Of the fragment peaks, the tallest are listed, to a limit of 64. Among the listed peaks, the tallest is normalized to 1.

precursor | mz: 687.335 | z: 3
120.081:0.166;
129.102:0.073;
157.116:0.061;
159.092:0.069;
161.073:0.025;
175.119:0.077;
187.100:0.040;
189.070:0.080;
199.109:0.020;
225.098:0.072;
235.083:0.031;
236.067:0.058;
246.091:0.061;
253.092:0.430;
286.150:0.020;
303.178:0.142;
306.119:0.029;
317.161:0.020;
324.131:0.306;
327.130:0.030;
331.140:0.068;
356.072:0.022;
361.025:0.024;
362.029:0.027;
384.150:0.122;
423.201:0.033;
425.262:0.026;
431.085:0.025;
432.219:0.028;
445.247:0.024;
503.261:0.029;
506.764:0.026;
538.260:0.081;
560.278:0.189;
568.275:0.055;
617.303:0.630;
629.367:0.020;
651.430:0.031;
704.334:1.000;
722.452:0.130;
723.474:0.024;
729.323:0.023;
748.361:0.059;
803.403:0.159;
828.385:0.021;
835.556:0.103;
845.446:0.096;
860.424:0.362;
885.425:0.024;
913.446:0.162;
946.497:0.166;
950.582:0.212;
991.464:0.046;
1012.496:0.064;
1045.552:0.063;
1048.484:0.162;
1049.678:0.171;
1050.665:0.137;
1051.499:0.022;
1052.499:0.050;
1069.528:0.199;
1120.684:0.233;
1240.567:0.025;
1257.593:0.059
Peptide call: ALGPNDPTFVGMGVSGGAEGAR (99%)
PTMs: none
Formula: C87H138N26O30S
Theoretical neutral mass: 2058.9793 Da
Explained intensity: 57%
From protein: 6-phosphogluconate dehydrogenase, decarboxylating (gnd, Q579X5)
Residues the ladder does not order: A1-D6, P7-F9, G20-A21
Ions assigned:
120.081:0.166 = Imm-F;
129.102:0.073 = unassigned;
157.116:0.061 = unassigned;
159.092:0.069 = unassigned;
161.073:0.025 = int(GM-28);
175.119:0.077 = y1;
187.100:0.040 = unassigned;
189.070:0.080 = int(GM);
199.109:0.020 = int(PT);
225.098:0.072 = unassigned;
235.083:0.031 = unassigned;
236.067:0.058 = unassigned;
246.091:0.061 = int(GMG);
253.092:0.430 = unassigned;
286.150:0.020 = y3-17;
303.178:0.142 = y3;
306.119:0.029 = unassigned;
317.161:0.020 = unassigned;
324.131:0.306 = unassigned;
327.130:0.030 = int(PND);
331.140:0.068 = unassigned;
356.072:0.022 = unassigned;
361.025:0.024 = unassigned;
362.029:0.027 = unassigned;
384.150:0.122 = int(GPND);
423.201:0.033 = unassigned;
425.262:0.026 = unassigned;
431.085:0.025 = unassigned;
432.219:0.028 = y4;
445.247:0.024 = int(PTFV);
503.261:0.029 = y5;
506.764:0.026 = unassigned;
538.260:0.081 = unassigned;
560.278:0.189 = y6;
568.275:0.055 = b6;
617.303:0.630 = y7;
629.367:0.020 = unassigned;
651.430:0.031 = unassigned;
704.334:1.000 = y8;
722.452:0.130 = unassigned;
723.474:0.024 = unassigned;
729.323:0.023 = unassigned;
748.361:0.059 = b8-18;
803.403:0.159 = y9;
828.385:0.021 = unassigned;
835.556:0.103 = unassigned;
845.446:0.096 = unassigned;
860.424:0.362 = y10;
885.425:0.024 = unassigned;
913.446:0.162 = b9;
946.497:0.166 = unassigned;
950.582:0.212 = unassigned;
991.464:0.046 = y11;
1012.496:0.064 = b10;
1045.552:0.063 = unassigned;
1048.484:0.162 = y12;
1049.678:0.171 = unassigned;
1050.665:0.137 = unassigned;
1051.499:0.022 = unassigned;
1052.499:0.050 = b11-17;
1069.528:0.199 = b11;
1120.684:0.233 = unassigned;
1240.567:0.025 = b13-17;
1257.593:0.059 = b13
Further peaks fit a co-eluting peptide: DHAVDIALLHLR/2 at m/z 686.89, with 253.092 is b2; 324.131 is b3; 423.201 is b4; 425.262 is y3; 651.430 is y5; 835.556 is y7; 950.582 is y8; 1120.684 is y10

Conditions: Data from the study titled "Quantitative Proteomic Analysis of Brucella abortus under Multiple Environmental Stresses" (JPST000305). The sample derives from Brucella abortus. The sample: strain: 104-M; material: cells. Digest: trypsin. Analysis was carried out on Q Exactive.